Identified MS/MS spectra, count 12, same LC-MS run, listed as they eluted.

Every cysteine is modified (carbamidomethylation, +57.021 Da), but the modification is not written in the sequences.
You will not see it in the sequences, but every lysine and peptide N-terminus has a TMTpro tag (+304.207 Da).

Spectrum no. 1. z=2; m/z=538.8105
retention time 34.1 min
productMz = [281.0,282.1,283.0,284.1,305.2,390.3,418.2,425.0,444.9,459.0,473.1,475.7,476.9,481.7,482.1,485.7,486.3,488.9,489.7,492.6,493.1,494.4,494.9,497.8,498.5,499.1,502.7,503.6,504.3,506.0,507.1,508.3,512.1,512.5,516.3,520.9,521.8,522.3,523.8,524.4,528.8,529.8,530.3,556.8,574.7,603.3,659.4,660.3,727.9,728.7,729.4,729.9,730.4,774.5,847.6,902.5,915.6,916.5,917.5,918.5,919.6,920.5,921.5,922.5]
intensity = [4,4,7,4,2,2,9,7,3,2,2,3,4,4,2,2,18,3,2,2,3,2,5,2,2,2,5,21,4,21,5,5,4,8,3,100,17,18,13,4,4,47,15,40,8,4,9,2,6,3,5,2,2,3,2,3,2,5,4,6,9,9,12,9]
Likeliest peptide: IGQGNQR - fairly confident, 90%
Identified fragments: 418.2 -> b1+; 529.8 -> precursor-H2O++; 603.3 -> b3+; 659.4 -> y6+; 774.5 -> b5+; 902.5 -> b6+

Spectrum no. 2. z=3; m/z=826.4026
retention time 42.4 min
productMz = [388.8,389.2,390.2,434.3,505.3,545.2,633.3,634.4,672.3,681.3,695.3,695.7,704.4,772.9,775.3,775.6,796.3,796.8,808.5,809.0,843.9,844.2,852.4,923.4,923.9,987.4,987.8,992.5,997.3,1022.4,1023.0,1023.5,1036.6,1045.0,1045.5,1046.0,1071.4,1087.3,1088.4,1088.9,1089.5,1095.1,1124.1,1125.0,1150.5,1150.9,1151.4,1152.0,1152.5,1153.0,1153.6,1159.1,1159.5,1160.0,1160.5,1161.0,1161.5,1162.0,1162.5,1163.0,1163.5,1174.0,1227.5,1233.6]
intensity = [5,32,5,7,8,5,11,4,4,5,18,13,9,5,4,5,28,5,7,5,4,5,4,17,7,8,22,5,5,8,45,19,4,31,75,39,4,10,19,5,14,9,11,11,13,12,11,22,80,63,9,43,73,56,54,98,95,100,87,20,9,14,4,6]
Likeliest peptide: EAQAAGCAAVRPGAACQDVDR - confident, 99%
Identified fragments: 389.2 -> y3+; 390.2 -> y3+ iso1; 434.3 -> b1+; 505.3 -> b2+; 633.3 -> b3+; 634.4 -> b3+ iso1; 672.3 -> y12++; 695.3 -> b11++; 704.4 -> b4+; 775.6 -> b5+; 923.4 -> b16++ or y18++; 987.8 -> b17++; 992.5 -> b7+; 1022.4 -> y20++; 1045.0 -> b18++; 1071.4 -> y10-NH3+; 1088.4 -> y10+; 1152.5 -> b20++; 1233.6 -> b10+

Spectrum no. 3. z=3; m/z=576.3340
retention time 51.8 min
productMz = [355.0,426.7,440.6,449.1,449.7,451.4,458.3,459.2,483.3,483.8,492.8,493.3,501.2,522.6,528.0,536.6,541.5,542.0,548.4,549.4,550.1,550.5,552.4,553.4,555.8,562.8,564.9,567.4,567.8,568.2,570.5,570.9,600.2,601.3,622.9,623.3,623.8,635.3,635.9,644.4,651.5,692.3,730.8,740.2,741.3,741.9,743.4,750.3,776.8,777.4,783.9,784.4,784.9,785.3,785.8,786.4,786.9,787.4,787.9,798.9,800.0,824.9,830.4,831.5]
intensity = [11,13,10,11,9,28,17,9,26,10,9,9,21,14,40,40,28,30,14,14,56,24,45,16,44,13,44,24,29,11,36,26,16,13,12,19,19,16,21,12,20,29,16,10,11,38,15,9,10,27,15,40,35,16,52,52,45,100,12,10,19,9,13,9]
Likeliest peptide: REGIHSVGELVAR - fairly confident, 90%
Identified fragments: 458.3 -> y4+; 492.8 -> b6++; 570.5 -> precursor-H2O+++; 570.9 -> b8++; 635.3 -> b9++; 644.4 -> y6+; 743.4 -> y7+ or b4-NH3+; 830.4 -> y8+; 831.5 -> y8+ iso1

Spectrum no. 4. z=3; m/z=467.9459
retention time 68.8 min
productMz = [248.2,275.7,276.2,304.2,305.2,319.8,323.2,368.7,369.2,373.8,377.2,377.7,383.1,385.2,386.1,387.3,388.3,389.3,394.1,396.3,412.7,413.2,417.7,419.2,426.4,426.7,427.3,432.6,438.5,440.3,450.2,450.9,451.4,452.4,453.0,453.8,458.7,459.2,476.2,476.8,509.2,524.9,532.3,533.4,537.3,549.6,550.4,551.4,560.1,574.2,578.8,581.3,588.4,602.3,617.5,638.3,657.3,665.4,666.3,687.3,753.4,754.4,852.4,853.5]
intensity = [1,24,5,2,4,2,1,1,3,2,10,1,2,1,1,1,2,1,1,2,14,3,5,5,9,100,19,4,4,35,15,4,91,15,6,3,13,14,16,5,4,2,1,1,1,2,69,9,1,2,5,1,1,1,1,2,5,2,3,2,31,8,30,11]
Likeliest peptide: GFEDVVK - confident, 99%
Identified fragments: 275.7 -> y2++; 377.2 -> b4++; 417.7 -> b5-H2O++; 426.7 -> b5++; 451.4 -> y1+; 452.4 -> y1+ iso1; 476.2 -> b6++; 509.2 -> b2+; 550.4 -> y2+; 551.4 -> y2+ iso1; 753.4 -> b4+; 754.4 -> b4+ iso1; 852.4 -> b5+; 853.5 -> b5+ iso1

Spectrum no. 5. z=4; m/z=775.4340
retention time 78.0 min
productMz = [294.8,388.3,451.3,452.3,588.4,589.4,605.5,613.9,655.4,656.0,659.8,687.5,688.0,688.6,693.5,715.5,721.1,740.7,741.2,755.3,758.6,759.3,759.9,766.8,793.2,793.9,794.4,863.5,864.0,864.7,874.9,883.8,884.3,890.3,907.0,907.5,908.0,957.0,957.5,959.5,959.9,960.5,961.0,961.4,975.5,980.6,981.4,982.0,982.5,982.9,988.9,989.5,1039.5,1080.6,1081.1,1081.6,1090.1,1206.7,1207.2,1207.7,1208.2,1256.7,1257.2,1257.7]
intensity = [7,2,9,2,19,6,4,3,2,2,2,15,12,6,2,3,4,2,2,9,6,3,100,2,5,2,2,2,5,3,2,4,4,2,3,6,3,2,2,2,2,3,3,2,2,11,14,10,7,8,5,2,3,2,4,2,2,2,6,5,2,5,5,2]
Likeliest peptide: LNM(+15.99)DKFPLTGAYTTYAVHK - confident, 99%
Identified fragments: 294.8 -> y2++; 451.3 -> y1+; 452.3 -> y1+ iso1; 588.4 -> y2+; 589.4 -> y2+ iso1; 613.9 -> b5++; 687.5 -> y3+; 863.5 -> y13++; 907.0 -> b11++

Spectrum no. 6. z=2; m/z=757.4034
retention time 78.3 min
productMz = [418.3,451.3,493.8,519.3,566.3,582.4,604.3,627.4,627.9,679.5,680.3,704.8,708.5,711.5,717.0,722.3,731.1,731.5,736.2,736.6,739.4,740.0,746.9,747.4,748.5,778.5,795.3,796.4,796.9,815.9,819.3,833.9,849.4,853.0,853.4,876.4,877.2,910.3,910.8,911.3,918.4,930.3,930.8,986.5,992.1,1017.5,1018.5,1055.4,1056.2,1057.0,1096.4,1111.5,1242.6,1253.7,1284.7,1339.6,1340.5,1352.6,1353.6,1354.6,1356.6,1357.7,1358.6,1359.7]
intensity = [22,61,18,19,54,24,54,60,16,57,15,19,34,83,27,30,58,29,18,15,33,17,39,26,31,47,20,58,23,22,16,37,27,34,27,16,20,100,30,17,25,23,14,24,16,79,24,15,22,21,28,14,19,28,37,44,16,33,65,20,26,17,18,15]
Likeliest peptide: LADSWYAIDR - fairly confident, 90%
Identified fragments: 418.3 -> b1+; 604.3 -> b3+; 748.5 -> precursor-H2O++; 877.2 -> b5+; 910.3 -> y7+; 1096.4 -> y9+; 1111.5 -> b7+; 1339.6 -> b9+; 1340.5 -> b9+ iso1

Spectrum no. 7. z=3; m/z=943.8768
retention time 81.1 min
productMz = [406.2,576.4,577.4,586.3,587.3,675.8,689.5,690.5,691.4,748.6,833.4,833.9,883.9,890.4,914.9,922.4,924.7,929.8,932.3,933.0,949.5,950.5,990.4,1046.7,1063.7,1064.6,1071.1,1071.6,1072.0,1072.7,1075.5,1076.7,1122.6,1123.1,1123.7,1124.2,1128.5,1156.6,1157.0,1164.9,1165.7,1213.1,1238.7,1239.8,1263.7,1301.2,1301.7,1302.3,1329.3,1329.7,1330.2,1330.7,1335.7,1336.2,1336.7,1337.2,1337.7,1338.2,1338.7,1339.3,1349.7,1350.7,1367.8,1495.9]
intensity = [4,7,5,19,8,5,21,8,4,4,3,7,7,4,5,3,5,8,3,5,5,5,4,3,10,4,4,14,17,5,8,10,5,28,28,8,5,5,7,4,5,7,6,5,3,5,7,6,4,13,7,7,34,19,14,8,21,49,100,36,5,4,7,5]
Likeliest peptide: TLGLPYLTTAQQYGKPLNSR - confident, 99%
Identified fragments: 406.2 -> b1+; 576.4 -> b3+; 586.3 -> y5+; 587.3 -> y5+ iso1; 689.5 -> b4+; 690.5 -> b4+ iso1; 949.5 -> b6+; 1071.6 -> y16++; 1075.5 -> y7+; 1123.1 -> b15++; 1238.7 -> y8+; 1239.8 -> y8+ iso1; 1335.7 -> b10+

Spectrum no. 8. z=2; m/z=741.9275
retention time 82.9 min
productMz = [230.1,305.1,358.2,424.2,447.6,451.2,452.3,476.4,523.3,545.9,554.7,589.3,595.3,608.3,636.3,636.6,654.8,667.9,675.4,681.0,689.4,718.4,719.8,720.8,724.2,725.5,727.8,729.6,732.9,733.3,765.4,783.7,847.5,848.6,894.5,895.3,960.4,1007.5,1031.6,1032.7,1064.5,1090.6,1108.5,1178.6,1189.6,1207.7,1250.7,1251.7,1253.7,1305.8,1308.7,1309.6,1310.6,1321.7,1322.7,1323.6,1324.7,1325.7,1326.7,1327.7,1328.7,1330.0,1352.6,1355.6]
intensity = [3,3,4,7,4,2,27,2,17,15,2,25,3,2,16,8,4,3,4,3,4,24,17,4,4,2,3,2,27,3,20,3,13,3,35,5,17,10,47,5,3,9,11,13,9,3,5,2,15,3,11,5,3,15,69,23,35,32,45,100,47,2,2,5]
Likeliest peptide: FAIEELTVTR - confident, 99%
Identified fragments: 358.2 -> y3-NH3+; 452.3 -> b1+; 523.3 -> b2+; 589.3 -> y5+; 608.3 -> a3+; 636.3 -> b3+; 718.4 -> y6+; 732.9 -> precursor-H2O++; 765.4 -> b4+; 847.5 -> y7+; 848.6 -> y7+ iso1; 894.5 -> b5+; 895.3 -> b5+ iso1; 960.4 -> y8+; 1007.5 -> b6+; 1031.6 -> y9+; 1032.7 -> y9+ iso1; 1090.6 -> b7-H2O+; 1108.5 -> b7+; 1189.6 -> b8-H2O+; 1207.7 -> b8+; 1308.7 -> b9+; 1309.6 -> b9+ iso1

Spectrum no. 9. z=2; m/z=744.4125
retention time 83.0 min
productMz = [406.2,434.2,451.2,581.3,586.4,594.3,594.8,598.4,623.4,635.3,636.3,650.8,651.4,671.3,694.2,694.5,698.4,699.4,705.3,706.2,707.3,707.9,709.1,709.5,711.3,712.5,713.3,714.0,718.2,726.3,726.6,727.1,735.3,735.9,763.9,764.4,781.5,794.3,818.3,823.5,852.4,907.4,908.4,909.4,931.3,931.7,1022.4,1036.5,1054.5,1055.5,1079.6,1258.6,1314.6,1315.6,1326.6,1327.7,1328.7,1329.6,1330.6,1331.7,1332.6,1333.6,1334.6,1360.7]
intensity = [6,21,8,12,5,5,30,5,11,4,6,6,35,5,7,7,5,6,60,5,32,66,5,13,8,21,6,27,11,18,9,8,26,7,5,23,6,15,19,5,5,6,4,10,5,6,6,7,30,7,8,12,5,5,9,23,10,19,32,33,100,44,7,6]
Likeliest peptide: EFLSAGLGFSR - confident, 99%
Identified fragments: 406.2 -> a1+; 434.2 -> b1+; 581.3 -> b2+; 636.3 -> y6+; 694.5 -> b3+; 707.3 -> y7+; 735.3 -> precursor-H2O++; 764.4 -> b4-NH3+; 781.5 -> b4+; 794.3 -> y8+; 852.4 -> b5+; 907.4 -> y9+; 908.4 -> y9+ iso1; 909.4 -> b6+; 1022.4 -> b7+; 1036.5 -> y10-H2O+; 1054.5 -> y10+; 1055.5 -> y10+ iso1; 1079.6 -> b8+

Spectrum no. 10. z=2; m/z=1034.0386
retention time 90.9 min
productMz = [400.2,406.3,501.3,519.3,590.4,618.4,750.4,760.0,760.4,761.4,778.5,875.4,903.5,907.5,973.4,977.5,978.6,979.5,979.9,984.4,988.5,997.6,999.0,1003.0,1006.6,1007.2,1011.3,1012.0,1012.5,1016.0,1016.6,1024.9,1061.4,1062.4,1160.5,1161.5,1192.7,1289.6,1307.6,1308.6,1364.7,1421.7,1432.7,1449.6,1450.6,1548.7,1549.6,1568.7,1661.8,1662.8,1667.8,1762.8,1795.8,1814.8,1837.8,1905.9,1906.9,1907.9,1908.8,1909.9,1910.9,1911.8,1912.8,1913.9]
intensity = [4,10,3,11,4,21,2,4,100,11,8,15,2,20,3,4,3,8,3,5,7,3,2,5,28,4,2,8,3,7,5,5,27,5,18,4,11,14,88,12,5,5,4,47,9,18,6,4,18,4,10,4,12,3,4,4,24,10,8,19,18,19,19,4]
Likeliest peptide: TLVCEVWDGGFVQPR - confident, 99%
Identified fragments: 400.2 -> y3+; 406.3 -> b1+; 501.3 -> b2-H2O+; 519.3 -> b2+; 590.4 -> a3+; 618.4 -> b3+; 750.4 -> a4+; 760.4 -> y7+; 761.4 -> y7+ iso1; 778.5 -> b4+; 875.4 -> y8+; 907.5 -> b5+; 988.5 -> b6-H2O+; 1006.6 -> b6+; 1024.9 -> precursor-H2O++; 1061.4 -> y9+; 1062.4 -> y9+ iso1; 1160.5 -> y10+; 1161.5 -> y10+ iso1; 1192.7 -> b7+; 1289.6 -> y11+; 1307.6 -> b8+; 1308.6 -> b8+ iso1; 1364.7 -> b9+; 1421.7 -> b10+; 1432.7 -> y12-NH3+; 1449.6 -> y12+; 1450.6 -> y12+ iso1; 1548.7 -> y13+; 1549.6 -> y13+ iso1; 1568.7 -> b11+; 1661.8 -> y14+; 1662.8 -> y14+ iso1; 1667.8 -> b12+; 1795.8 -> b13+

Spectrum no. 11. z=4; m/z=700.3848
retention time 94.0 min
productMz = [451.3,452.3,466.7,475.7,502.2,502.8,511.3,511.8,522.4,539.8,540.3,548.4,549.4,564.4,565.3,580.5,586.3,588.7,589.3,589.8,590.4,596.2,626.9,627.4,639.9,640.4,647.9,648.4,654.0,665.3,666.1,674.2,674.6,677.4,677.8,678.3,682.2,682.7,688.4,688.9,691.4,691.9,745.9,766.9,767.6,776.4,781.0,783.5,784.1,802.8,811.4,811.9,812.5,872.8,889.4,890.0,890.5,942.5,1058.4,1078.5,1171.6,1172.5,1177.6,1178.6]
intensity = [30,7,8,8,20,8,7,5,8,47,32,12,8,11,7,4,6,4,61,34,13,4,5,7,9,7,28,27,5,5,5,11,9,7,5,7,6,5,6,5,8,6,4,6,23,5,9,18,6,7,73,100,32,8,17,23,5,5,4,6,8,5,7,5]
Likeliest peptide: MAGLADSAGVPFSVWQQGQLK - fairly confident, 90%
Identified fragments: 451.3 -> y1+; 452.3 -> y1+ iso1; 539.8 -> b9++; 564.4 -> y2+ or b3+; 589.3 -> b10++; 677.4 -> b4+; 811.9 -> y11++; 890.0 -> y13++; 1078.5 -> b9+; 1177.6 -> b10+; 1178.6 -> b10+ iso1

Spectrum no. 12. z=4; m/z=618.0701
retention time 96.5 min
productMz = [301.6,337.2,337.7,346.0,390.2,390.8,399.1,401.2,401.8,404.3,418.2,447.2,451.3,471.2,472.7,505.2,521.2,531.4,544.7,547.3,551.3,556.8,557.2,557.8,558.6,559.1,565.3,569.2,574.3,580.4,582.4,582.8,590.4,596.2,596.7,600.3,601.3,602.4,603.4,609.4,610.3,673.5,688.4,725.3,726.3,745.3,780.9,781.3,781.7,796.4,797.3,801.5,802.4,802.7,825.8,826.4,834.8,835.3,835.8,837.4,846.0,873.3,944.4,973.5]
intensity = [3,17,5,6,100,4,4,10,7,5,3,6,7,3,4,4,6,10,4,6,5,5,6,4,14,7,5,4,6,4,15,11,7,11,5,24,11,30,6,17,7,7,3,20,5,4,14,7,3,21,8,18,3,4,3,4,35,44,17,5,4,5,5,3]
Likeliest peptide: IIAAQPDDVFDALADYNGTR - fairly confident, 90%
Identified fragments: 337.2 -> b4++; 390.2 -> a1+; 418.2 -> b1+; 447.2 -> y4+; 531.4 -> b2+; 602.4 -> b3+; 603.4 -> b3+ iso1; 673.5 -> b4+; 725.3 -> y6+; 726.3 -> y6+ iso1; 780.9 -> b12++; 796.4 -> y7+; 797.3 -> y7+ iso1; 801.5 -> b5+; 802.4 -> b5+ iso1; 835.3 -> y15++; 837.4 -> b13++

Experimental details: Taxonomy: Streptomyces formicae. Conditions of this sample: material: whole-cell biomass; medium: SFM agar; time: 5 days growth. Cleavage enzyme: trypsin. MS instrument: Orbitrap Eclipse | fragmentation: CID. Fragment m/z values are accurate only to about 0.5.